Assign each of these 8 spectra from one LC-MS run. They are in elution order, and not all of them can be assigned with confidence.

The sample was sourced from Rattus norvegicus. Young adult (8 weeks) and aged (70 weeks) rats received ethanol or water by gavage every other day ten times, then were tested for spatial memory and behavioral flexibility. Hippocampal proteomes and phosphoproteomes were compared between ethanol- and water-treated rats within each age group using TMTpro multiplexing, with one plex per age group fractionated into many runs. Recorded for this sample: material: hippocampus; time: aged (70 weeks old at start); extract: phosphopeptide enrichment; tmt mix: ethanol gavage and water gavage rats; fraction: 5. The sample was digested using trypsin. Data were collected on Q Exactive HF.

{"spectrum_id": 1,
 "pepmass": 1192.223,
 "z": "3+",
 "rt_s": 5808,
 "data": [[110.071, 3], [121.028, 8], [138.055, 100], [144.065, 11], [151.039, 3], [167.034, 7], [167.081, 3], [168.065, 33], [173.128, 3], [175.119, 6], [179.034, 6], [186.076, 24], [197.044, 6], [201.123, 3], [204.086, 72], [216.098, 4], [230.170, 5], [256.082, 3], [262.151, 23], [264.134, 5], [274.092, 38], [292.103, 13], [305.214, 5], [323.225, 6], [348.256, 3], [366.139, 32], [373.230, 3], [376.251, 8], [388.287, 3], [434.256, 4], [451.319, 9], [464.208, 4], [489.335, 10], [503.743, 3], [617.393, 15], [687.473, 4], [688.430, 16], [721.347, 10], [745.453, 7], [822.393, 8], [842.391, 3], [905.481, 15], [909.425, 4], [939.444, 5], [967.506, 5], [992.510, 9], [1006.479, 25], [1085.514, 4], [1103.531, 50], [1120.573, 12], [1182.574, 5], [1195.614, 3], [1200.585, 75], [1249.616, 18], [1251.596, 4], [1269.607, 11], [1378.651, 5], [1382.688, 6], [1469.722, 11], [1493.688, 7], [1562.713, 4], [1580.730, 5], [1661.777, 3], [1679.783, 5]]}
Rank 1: [TMTpro]-AIQAGC[Carbamidomethyl]SQEEDSVSLQS[Phospho]LSPPPSTGSLSN[Deamidated]SR
Posterior probability: 90%
Could also be: none
Precursor neutral mass: 3573.647 Da
Peaks accounted for: SL-28 internal (173.128); y1 (175.119); SL internal (201.123); SQ internal (216.098); y2 (262.151); tag ion (305.214); a1 (348.256); b1 (376.251); y4 (464.208); b2 (489.335); y10^2 (503.743); b3 (617.393); b4 (688.430); y7 (721.347); b5 (745.453); y8 (822.393); b6 (905.481); y9 (909.425); b7 (992.510); y10 (1006.479); y11-18 (1085.514); y11 (1103.531); b8 (1120.573); y12-18 (1182.574); y12 (1200.585); b9 (1249.616); y13-18 (1269.607); b10 (1378.651); y14-18 (1382.688); y15-98 (1469.722); b11 (1493.688); b12-18 (1562.713); b13-18 (1661.777); b13 (1679.783)

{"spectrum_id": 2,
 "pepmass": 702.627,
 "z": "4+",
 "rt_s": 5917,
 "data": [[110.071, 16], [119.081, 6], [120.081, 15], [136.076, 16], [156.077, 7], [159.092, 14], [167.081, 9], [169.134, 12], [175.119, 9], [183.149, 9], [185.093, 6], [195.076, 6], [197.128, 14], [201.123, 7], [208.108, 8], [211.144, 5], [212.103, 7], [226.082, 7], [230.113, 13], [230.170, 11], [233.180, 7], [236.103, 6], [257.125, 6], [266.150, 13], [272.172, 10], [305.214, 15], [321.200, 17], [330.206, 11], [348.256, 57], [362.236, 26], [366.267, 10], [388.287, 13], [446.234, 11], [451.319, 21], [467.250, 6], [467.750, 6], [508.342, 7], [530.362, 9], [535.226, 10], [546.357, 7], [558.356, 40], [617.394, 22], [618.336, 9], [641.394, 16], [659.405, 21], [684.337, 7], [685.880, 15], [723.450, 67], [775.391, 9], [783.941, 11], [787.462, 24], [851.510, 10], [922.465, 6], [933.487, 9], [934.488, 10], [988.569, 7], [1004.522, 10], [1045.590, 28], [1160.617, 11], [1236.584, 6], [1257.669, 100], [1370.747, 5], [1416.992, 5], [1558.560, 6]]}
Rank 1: [TMTpro]-GPVTQLS[Phospho]SSPVLPN[Deamidated]GHQPLLQPR
Posterior probability: 90%
Could also be: none
Precursor neutral mass: 2806.479 Da
Peaks accounted for: Imm-H (110.071); SP-18 internal (167.081); PV-28 internal (169.134); y1 (175.119); LP-28 internal (183.149); SP internal (185.093); PV internal (197.128); VT internal (201.123); LP internal (211.144); TQ-18 internal (212.103); TQ internal (230.113); y2 (272.172); tag ion (305.214); b1 (362.236); a3 (530.362); PN[Deamidated]GHQ internal (535.226); b3 (558.356); b4-18 (641.394); b4 (659.405); y12^2 (685.880); y6 (723.450); y14^2 (783.941); b5 (787.462); y7 (851.510); y8 (988.569); y9 (1045.590); y10 (1160.617); y11 (1257.669); y12 (1370.747)

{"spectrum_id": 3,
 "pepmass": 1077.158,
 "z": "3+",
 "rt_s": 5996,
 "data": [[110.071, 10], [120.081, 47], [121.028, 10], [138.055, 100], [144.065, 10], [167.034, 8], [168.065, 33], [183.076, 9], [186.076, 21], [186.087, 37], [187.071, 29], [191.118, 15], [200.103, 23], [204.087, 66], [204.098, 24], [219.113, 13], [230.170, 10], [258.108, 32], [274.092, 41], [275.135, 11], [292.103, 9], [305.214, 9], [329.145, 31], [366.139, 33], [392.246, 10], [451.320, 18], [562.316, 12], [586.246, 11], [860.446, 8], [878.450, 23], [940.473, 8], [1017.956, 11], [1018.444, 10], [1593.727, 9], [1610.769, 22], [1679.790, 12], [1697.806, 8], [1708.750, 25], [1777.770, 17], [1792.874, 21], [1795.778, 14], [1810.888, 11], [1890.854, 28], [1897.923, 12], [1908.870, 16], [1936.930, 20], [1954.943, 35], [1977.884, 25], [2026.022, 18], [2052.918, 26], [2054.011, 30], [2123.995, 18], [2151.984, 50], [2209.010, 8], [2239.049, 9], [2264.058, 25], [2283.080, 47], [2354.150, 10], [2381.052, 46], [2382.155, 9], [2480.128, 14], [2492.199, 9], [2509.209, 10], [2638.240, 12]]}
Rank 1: [TMTpro]-STSAGST[Phospho]PTHGPQDSLSGVGGDVQEAFAQG
Posterior probability: 50%
Could also be: [TMTpro]-STSAGS[Phospho]TPTHGPQDSLSGVGGDVQEAFAQG, probability 25%; [TMTpro]-STS[Phospho]AGSTPTHGPQDSLSGVGGDVQEAFAQG, probability 5%
Precursor neutral mass: 3228.452 Da
Peaks accounted for under the best match: Imm-H (110.071); Imm-F (120.081); y2-18 (186.087); y2-17 (187.071); AF-28 internal (191.118); AQ internal (200.103); y2 (204.098); AF internal (219.113); y3-17 (258.108); y3 (275.135); tag ion (305.214); QEA internal (329.145); b1 (392.246); b3-18 (562.316); b7-98 (878.450); b18-18^2 (1017.956); b18-17^2 (1018.444); b13 (1593.727); b14-98 (1610.769); b15-98 (1697.806); b14 (1708.750); b15-18 (1777.770); b15 (1795.778); b16-98 (1810.888); b16-18 (1890.854); b17-98 (1897.923); b16 (1908.870); b18-98 (1954.943); b17-18 (1977.884); b18 (2052.918); b19-98 (2054.011); a19 (2123.995); b19 (2151.984); b20 (2209.010); b22-98 (2283.080); b22 (2381.052); b23-98 (2382.155); b23 (2480.128)

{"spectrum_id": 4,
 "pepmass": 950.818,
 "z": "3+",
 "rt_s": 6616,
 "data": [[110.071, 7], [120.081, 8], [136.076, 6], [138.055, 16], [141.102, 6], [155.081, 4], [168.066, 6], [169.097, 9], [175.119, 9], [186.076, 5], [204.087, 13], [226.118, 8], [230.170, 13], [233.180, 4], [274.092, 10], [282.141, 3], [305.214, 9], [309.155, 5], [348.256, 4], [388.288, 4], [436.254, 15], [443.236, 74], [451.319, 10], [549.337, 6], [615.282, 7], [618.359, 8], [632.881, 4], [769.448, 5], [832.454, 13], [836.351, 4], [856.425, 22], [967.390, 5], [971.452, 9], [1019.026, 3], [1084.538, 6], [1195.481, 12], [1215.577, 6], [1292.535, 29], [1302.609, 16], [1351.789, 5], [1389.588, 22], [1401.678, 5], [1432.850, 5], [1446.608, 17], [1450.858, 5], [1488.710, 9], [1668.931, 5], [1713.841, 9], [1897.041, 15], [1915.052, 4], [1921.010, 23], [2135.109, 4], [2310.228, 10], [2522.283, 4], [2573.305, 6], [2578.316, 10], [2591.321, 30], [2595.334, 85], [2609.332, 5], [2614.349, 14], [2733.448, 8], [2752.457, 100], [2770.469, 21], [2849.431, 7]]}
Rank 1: [TMTpro]-MLS[Phospho]VN[Deamidated]K[TMTpro]SVSMLDLQGDGPGGR
Posterior probability: 90%
Could also be: none
Precursor neutral mass: 2849.432 Da
Peaks accounted for: y1 (175.119); tag ion (305.214); b1 (436.254); y5 (443.236); b2 (549.337); y7 (615.282); b3-98 (618.359); b6-98^2 (632.881); b9-98^2 (769.448); b5-98 (832.454); y9 (856.425); y10 (971.452); y11 (1084.538); y12 (1215.577); y13 (1302.609); b7-98 (1351.789); y14 (1401.678); b8-98 (1450.858); y15 (1488.710); b10-98 (1668.931); b12-98 (1897.041); y16 (1921.010); y18 (2135.109); b16-98 (2310.228)

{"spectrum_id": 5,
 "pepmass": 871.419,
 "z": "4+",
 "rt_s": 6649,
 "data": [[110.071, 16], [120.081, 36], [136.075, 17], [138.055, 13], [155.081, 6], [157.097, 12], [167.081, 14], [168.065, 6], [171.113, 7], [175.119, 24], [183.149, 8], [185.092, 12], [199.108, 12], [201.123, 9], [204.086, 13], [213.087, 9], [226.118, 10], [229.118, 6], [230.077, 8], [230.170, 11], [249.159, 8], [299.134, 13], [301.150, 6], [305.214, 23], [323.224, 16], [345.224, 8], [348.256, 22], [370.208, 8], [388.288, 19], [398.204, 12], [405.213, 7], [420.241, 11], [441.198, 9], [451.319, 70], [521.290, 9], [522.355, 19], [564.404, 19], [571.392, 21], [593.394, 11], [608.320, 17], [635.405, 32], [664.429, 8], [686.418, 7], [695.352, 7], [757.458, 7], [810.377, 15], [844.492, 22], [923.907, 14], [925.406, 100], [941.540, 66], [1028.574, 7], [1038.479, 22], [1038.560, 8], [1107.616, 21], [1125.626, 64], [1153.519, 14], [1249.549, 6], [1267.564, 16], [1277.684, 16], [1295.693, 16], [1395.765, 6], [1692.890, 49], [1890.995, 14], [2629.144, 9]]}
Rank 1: [TMTpro]-DTSSN[Deamidated]DINGGVEPT[Phospho]PSNVSTPSPSADLLGLR
Posterior probability: 90%
Could also be: none
Precursor neutral mass: 3481.647 Da
Peaks accounted for: GV internal (157.097); PS-18 internal (167.081); LG internal (171.113); y1 (175.119); PS internal (185.092); TP internal (199.108); DI-28 internal (201.123); DI internal (229.118); PSN internal (299.134); SNV internal (301.150); tag ion (305.214); y3 (345.224); PSNV internal (398.204); b1 (420.241); b2 (521.290); y5 (571.392); b3 (608.320); y6 (686.418); b4 (695.352); y7 (757.458); b5 (810.377); y8 (844.492); b6 (925.406); y9 (941.540); y10 (1028.574); y11-18 (1107.616); y11 (1125.626); b10-17 (1249.549); y13-18 (1295.693); y17-18 (1692.890); y19-98 (1890.995)

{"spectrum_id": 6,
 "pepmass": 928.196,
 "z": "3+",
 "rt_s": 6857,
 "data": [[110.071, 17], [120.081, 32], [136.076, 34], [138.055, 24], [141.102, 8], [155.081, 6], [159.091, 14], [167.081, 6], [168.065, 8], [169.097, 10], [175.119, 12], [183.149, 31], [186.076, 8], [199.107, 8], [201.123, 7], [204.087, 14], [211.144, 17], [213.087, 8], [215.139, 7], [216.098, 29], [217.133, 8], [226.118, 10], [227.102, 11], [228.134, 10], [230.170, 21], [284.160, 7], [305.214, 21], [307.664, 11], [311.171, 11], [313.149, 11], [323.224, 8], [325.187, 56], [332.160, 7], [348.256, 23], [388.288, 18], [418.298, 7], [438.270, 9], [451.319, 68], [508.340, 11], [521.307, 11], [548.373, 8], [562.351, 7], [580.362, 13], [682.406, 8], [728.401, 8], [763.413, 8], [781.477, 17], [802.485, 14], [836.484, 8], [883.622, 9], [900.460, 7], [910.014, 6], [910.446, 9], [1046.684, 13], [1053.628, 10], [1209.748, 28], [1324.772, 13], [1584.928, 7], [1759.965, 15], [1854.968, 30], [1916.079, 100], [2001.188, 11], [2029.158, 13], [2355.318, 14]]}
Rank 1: TNPLNITLPFSFIDYYK[TMTpro]K[TMTpro]
Posterior probability: 99%
Could also be: none
Precursor neutral mass: 2781.566 Da
Peaks accounted for: Imm-F (120.081); Imm-Y (136.076); b2 (216.098); tag ion (305.214); b3 (313.149); NPL internal (325.187); PFS internal (332.160); PLNI internal (438.270); y1 (451.319); y8^2 (836.484); y2 (883.622); y9^2 (910.014); y3 (1046.684); y4 (1209.748); y5 (1324.772); y7 (1584.928); y10 (1916.079); y11 (2029.158)

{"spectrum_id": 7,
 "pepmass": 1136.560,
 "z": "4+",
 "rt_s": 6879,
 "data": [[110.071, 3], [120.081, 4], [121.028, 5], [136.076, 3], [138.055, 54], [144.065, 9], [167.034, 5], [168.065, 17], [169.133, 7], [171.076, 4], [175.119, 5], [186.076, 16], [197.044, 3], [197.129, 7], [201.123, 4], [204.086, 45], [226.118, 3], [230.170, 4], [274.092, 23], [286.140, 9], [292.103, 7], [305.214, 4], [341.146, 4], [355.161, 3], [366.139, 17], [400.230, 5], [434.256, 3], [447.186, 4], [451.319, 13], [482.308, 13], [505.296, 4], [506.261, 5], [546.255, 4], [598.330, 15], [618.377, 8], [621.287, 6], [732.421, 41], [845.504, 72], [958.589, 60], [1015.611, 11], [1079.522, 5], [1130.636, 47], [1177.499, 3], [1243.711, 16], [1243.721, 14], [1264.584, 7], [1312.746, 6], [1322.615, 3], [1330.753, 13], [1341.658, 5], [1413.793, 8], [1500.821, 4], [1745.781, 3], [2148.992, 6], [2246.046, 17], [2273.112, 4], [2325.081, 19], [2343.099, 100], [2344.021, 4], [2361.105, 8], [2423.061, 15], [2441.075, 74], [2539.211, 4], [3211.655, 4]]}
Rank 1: [TMTpro]-EALNIIGDISTSTVSTPVPPPVDDTWLQN[Deamidated]T[Phospho]SSHSPTPQR
Posterior probability: 80%
Could also be: [TMTpro]-EALNIIGDISTSTVSTPVPPPVDDTWLQ[Deamidated]NT[Phospho]SSHSPTPQR, probability 10%
Precursor neutral mass: 4542.211 Da
Peaks accounted for under the best match: Imm-H (110.071); PV-28 internal (169.133); y1 (175.119); PV internal (197.129); IS internal (201.123); PQ internal (226.118); IGD internal (286.140); tag ion (305.214); y3 (400.230); b1 (434.256); b2 (505.296); PPPVD internal (506.261); y5 (598.330); b3 (618.377); PPPVDD internal (621.287); b4 (732.421); b5 (845.504); b6 (958.589); b7 (1015.611); y10-98 (1079.522); b8 (1130.636); y10 (1177.499); b9 (1243.721); b10-18 (1312.746); y12-98 (1322.615); b10 (1330.753); b11-18 (1413.793); b12-18 (1500.821); y19-98 (2148.992); y20-98 (2246.046); y21-98 (2343.099); y20 (2344.021); y21-18 (2423.061); y21 (2441.075); y23-98 (2539.211)

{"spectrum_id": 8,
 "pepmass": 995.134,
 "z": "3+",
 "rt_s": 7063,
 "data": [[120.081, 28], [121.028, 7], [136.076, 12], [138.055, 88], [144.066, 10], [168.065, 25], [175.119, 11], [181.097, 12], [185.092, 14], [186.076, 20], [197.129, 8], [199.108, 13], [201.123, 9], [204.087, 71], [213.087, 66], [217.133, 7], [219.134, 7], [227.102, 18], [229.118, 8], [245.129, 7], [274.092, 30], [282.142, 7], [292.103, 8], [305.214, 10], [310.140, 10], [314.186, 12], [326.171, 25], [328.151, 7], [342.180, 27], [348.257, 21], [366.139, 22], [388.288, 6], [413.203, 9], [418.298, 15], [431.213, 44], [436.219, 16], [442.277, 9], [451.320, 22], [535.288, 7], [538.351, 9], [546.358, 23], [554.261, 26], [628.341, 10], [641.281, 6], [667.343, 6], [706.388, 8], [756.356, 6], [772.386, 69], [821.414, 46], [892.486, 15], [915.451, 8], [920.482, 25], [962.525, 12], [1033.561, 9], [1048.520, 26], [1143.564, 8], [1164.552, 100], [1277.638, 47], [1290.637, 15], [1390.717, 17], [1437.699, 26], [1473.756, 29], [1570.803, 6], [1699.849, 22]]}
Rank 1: [TMTpro]-LQC[Carbamidomethyl]DVEDIIT[Phospho]PEPETSPPFPDLS
Posterior probability: 80%
Could also be: [TMTpro]-LQC[Carbamidomethyl]DVEDIITPEPETS[Phospho]PPFPDLS, probability 20%
Precursor neutral mass: 2982.380 Da
Peaks accounted for under the best match: Imm-F (120.081); y2-18 (201.123); y2 (219.134); SPP internal (282.142); tag ion (305.214); PET-18 internal (310.140); PDL internal (326.171); PET internal (328.151); PPF internal (342.180); y4-18 (413.203); b1 (418.298); y4 (431.213); b2 (546.358); PPFPD internal (554.261); PEPETS internal (641.281); PPFPDL internal (667.343); b3 (706.388); y7 (772.386); b4 (821.414); a5 (892.486); b5 (920.482); b7 (1164.552); b8 (1277.638); b9 (1390.717); b10-98 (1473.756); b11-98 (1570.803); b12-98 (1699.849)